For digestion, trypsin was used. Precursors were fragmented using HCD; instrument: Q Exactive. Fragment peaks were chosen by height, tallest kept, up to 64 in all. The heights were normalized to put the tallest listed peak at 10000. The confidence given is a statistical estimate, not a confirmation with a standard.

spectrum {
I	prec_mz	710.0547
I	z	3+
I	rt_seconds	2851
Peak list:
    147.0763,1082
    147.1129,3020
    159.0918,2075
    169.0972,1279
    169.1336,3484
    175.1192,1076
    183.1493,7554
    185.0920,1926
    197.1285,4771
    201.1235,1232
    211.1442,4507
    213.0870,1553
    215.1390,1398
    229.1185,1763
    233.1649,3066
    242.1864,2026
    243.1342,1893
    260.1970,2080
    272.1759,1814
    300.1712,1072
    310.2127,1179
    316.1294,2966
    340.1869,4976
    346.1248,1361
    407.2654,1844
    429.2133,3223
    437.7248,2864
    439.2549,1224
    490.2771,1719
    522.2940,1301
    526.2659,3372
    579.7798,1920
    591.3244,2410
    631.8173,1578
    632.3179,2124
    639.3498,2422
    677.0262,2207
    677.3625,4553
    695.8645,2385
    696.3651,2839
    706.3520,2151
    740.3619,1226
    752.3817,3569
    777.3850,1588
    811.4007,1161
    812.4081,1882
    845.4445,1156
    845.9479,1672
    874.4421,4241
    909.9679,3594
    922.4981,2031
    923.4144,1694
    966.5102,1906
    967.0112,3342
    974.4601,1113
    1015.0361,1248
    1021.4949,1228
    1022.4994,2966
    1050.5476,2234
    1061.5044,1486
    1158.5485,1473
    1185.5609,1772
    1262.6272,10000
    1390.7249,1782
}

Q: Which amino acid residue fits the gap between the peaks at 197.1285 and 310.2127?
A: The gap amounts to 113.0842; the matching residue is leucine or isoleucine (L/I) at residue mass 113.0841.

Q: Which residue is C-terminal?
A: Lysine [K].

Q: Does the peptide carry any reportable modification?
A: No reportable modification.

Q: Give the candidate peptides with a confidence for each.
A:
1. VPLEWIKPDGAGLTEDFIK - 99%

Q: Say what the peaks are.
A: 147.1129 [y1+] | 159.0918 [immonium W] | 169.1336 [a2+] | 197.1285 [b2+] | 242.1864 [y2-H2O+] | 260.1970 [y2+] | 310.2127 [b3+] | 340.1869 [int. PLE] | 346.1248 [int. TED] | 407.2654 [y3+] | 429.2133 [int. LEW] | 439.2549 [b4+] | 522.2940 [y4+] | 526.2659 [int. PLEW] | 631.8173 [y12++] | 632.3179 [y12++ M+1] | 639.3498 [int. PLEWI] | 677.0262 [y18+++] | 677.3625 [y18+++ M+1] | 695.8645 [y13++] | 696.3651 [y13++ M+1] | 752.3817 [y6+] | 845.4445 [y15++] | 845.9479 [y15++ M+1] | 909.9679 [y16++] | 966.5102 [y17++] | 967.0112 [y17++ M+1] | 1015.0361 [y18++] | 1050.5476 [y10+] | 1262.6272 [y12+] | 1390.7249 [y13+]